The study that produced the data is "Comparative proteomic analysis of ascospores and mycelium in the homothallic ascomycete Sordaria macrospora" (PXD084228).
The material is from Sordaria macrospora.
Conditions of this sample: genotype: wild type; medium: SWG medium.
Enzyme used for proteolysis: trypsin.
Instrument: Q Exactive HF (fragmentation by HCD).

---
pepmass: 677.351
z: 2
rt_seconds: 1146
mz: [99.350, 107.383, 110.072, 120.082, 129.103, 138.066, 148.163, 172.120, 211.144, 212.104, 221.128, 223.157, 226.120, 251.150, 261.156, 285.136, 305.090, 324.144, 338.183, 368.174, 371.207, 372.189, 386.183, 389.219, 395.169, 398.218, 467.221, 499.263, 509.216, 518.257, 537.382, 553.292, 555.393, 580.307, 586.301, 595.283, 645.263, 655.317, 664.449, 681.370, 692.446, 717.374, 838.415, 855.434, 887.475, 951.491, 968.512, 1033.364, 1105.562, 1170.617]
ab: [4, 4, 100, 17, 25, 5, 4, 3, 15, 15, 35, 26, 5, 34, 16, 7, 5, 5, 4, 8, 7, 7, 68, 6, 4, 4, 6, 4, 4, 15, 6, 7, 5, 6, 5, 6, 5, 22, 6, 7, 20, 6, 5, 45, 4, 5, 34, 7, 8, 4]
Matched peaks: 110.07 imm. H | 386.18 b3 | 855.43 y7 | 221.13 a2 | 251.15 internal HL | 968.51 y8 | 223.16 internal HL-CO | 129.10 y1-H2O | 655.32 y5 | 120.08 imm. F | 261.16 y2 | 518.26 y4 | 368.17 b3-H2O | 681.37 b6-H2O | 553.29 y9^2 | 372.19 y3-NH3 | 285.14 internal FH | 389.22 y3 | 586.30 b5 | 951.49 y8-NH3 | 499.26 b4 | 338.18 internal HLS | 398.22 internal FHL | 395.17 internal HEQ
Shortlist:
  TFHLSLHEQNK - firm
Monoisotopic mass: 1352.6837 Da; Bond coverage: 8 of 10; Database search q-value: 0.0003; Source protein: homocitrate synthase (SMACR_00737, A0A8S8ZY16); Order taken from the database: T1-F2, N10-K11